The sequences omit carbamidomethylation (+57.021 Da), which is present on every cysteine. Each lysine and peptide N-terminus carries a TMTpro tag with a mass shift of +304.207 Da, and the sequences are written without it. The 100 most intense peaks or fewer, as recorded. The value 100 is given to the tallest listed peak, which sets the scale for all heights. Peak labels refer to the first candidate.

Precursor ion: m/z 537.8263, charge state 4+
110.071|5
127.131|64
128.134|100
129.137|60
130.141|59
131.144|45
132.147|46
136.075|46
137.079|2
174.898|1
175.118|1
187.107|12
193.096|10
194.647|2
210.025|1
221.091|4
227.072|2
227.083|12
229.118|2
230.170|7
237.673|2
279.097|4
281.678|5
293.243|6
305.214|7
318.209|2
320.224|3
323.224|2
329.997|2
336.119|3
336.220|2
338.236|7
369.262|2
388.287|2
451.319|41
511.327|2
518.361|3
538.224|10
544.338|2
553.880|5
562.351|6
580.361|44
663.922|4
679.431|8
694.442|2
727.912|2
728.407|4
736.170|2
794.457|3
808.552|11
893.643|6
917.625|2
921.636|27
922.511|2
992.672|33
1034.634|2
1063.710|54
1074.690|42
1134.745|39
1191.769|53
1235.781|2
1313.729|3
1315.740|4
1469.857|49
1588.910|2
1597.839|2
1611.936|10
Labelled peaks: 127.131 = tag reporter, 128.134 = tag reporter, 129.137 = tag reporter, 130.141 = tag reporter, 131.144 = tag reporter, 132.147 = tag reporter, 136.075 = imm Y, 137.079 = imm Y M+1, 193.096 = int(GY-CO), 221.091 = int(GY), 229.118 = int(VE), 279.097 = int(YD), 281.678 = y2-H2O++, 305.214 = whole tag, 336.119 = int(GYD), 369.262 = b1++, 451.319 = y1, 562.351 = y2-H2O, 580.361 = y2, 679.431 = y3, 794.457 = y4, 808.552 = b2, 893.643 = a3, 921.636 = b3, 992.672 = b4, 1063.710 = b5, 1134.745 = b6, 1191.769 = b7, 1469.857 = b9
What it could be:
1. KALAAAGYDVEK - 99%
Calculated monoisotopic mass: 2147.2772 Da | Error: -0.5 ppm | Intensity explained: 83% | Bonds covered: 11 of 11 | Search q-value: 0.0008

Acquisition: The sample was prepared from Rattus norvegicus. The sample: material: primary neurons. The digest was prepared with trypsin. Source instrument: Orbitrap Exploris 480. Multiply charged fragments may be listed at their singly charged m/z, since the data were charge-deconvoluted.